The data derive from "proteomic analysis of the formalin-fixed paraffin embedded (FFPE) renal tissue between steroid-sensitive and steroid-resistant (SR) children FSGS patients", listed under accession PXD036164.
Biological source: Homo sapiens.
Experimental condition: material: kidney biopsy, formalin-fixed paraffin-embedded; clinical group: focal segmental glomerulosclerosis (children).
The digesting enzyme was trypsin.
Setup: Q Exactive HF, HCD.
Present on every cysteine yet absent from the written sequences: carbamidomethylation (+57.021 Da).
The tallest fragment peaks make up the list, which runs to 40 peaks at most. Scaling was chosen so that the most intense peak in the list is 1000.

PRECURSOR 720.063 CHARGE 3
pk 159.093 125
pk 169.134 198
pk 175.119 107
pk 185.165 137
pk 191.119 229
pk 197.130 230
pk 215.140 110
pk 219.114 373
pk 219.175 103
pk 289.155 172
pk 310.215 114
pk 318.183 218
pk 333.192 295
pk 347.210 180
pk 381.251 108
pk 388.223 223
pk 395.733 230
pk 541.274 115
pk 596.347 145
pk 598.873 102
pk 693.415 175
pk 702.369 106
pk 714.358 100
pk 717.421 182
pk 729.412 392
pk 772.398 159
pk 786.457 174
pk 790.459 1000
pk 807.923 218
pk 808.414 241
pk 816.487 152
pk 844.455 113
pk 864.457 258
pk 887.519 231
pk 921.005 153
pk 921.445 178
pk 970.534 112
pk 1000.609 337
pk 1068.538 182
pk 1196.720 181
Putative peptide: AFVILASQFLSHDPE(me)QLTK (30%); alternatively AFVILASQFLSHDPEQLTK(me) (5%)
Neutral mass: 2157.167 Da
Annotation (first sequence): [(729.41, "y6+"), (219.11, "b2+"), (864.46, "y15++"), (191.12, "a2+"), (807.92, "y14++"), (318.18, "b3+"), (1068.54, "y9+"), (772.40, "y13++"), (921.01, "y16++"), (844.46, "y7+"), (970.53, "y17++")]